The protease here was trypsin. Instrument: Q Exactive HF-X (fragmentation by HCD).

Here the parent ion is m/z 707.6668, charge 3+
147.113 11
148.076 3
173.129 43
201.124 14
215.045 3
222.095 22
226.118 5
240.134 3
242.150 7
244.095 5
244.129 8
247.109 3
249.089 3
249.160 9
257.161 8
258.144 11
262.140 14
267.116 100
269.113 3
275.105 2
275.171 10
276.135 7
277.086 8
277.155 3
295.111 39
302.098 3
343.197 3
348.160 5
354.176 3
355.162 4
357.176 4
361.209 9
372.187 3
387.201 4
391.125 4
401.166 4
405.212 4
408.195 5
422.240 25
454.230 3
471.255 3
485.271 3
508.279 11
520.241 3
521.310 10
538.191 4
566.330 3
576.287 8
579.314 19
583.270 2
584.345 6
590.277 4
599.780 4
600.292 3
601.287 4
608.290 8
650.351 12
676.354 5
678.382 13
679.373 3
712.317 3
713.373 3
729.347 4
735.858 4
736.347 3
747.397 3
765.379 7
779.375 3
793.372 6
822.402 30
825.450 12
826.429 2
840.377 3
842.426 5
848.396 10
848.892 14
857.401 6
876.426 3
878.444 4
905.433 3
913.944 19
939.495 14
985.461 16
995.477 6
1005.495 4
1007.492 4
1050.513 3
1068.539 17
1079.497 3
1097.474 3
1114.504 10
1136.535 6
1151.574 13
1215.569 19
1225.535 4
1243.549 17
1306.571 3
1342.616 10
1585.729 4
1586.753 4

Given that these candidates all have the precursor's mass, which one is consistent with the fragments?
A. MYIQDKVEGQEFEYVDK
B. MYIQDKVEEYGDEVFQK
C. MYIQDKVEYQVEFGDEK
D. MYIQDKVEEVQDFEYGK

Pick B, MYIQDKVEEYGDEVFQK. b and y ions matched in the spectrum: 17 for A, 23 for B, 15 for C and 17 for D.

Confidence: almost certain
Peak annotations: 147.11 (y1) | 242.15 (int(IQ)) | 244.13 (int(DK)) | 249.16 (int(YI-CO)) | 257.16 (y2-H2O) | 258.14 (y2-NH3) | 267.12 (a2) | 275.17 (y2) | 276.14 (int(FQ)) | 277.16 (int(YI)) | 295.11 (b2) | 302.10 (int(GDE)) | 343.20 (int(DKV)) | 357.18 (int(IQD)) | 372.19 (int(QDK)) | 401.17 (int(GDEV)) | 405.21 (y3-NH3) | 408.20 (b3) | 422.24 (y3) | 471.26 (int(QDKV)) | 485.27 (int(IQDK)) | 520.24 (int(YIQD)) | 521.31 (y4) | 650.35 (y5) | 735.86 (y12^2+) | 765.38 (y6) | 779.38 (b6) | 793.37 (y13^2+) | 822.40 (y7) | 848.40 (y14-H2O^2+) | 848.89 (y14-NH3^2+) | 857.40 (y14^2+) | 878.44 (b7) | 905.43 (y15-NH3^2+) | 913.94 (y15^2+) | 985.46 (y8) | 995.48 (y16^2+) | 1007.49 (b8) | 1097.47 (y9-NH3) | 1114.50 (y9) | 1136.54 (b9) | 1225.54 (y10-H2O) | 1243.55 (y10) | 1342.62 (y11) | 1585.73 (y13)
Further peaks fit a co-eluting peptide: TVM[Oxidation]ENFVAFVDK, 2+, precursor 708.35. Ions: 201.12 (b2) | 262.14 (y2) | 348.16 (b3) | 361.21 (y3) | 508.28 (y4) | 579.31 (y5) | 678.38 (y6) | 825.45 (y7) | 939.50 (y8) | 1068.54 (y9) | 1215.57 (y10)